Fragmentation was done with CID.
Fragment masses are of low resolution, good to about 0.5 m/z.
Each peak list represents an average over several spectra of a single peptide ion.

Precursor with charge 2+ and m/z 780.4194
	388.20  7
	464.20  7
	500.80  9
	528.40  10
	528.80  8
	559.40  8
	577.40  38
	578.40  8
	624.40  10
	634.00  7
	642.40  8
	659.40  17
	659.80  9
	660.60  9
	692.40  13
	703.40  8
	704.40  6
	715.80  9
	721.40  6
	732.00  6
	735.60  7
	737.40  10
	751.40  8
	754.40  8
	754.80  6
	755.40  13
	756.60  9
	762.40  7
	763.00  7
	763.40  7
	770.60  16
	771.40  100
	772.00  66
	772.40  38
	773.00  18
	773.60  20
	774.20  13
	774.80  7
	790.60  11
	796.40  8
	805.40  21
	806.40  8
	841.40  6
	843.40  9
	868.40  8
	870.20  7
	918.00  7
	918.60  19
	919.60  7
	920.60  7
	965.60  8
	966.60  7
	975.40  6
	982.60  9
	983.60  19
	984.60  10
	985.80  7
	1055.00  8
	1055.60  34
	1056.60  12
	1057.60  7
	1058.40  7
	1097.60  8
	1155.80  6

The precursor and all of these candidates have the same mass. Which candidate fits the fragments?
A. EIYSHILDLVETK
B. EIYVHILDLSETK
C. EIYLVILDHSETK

B = EIYVHILDLSETK. Counting the matched b and y ions gives 4 for A, 13 for B and 4 for C.

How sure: secure, 99%
Peak labels:
b3-H2O: 388.20
y4: 464.20
y9²⁺: 528.40
y5-H2O: 559.40
y5: 577.40
y5 isotope: 578.40
b5-H2O: 624.40
b5: 642.40
y11²⁺: 659.40
y6: 692.40
b6-H2O: 737.40
b6: 755.40
precursor-H2O²⁺: 771.40
y7: 805.40
y7 isotope: 806.40
b7: 868.40
y8: 918.60
y8 isotope: 919.60
b8-H2O: 965.60
b8: 983.60
b8 isotope: 984.60
y9: 1055.60
y9 isotope: 1056.60